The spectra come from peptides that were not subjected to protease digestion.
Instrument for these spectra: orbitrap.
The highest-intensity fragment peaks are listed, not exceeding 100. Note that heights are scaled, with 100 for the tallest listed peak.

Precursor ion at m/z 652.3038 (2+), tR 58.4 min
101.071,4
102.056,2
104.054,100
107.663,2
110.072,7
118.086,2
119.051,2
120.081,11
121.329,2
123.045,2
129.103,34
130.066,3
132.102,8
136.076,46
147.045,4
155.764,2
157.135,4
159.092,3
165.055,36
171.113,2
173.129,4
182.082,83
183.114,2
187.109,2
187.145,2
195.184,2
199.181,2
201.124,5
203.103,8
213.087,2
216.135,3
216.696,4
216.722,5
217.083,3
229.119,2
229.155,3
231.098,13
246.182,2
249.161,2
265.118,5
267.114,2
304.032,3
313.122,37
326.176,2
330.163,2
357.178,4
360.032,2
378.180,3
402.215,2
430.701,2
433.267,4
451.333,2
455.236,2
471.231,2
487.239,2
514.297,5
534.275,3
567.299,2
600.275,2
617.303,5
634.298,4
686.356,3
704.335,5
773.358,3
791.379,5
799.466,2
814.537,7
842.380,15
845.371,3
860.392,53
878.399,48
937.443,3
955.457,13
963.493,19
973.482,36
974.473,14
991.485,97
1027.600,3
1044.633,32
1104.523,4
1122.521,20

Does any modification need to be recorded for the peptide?
No, none to report.

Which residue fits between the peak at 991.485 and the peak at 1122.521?
Subtraction gives 131.036, which matches the residue mass of methionine (M) (131.040).

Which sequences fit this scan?
KSWSQSSSLMY
Certainty: 99%
Also possible: nothing close

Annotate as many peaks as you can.
mz,ion
104.054,immonium M
991.485,b(9)
182.082,y(1)
860.392,b(8)-H2O
878.399,b(8)
136.076,immonium Y
313.122,y(2)
973.482,b(9)-H2O
1122.521,b(10)
963.493,a(9)
974.473,b(9)-NH3
704.335,b(6)
201.124,int(SL)
617.303,b(5)
791.379,b(7)
173.129,int(SL-CO)
1104.523,b(10)-H2O
101.071,immonium Q
159.092,immonium W
216.135,b(2)
773.358,b(7)-H2O
471.231,b(4)-H2O
402.215,b(3)
600.275,y(5)
430.701,b(8)-H2O++
487.239,b(9)-H2O++
183.114,int(SL-H2O)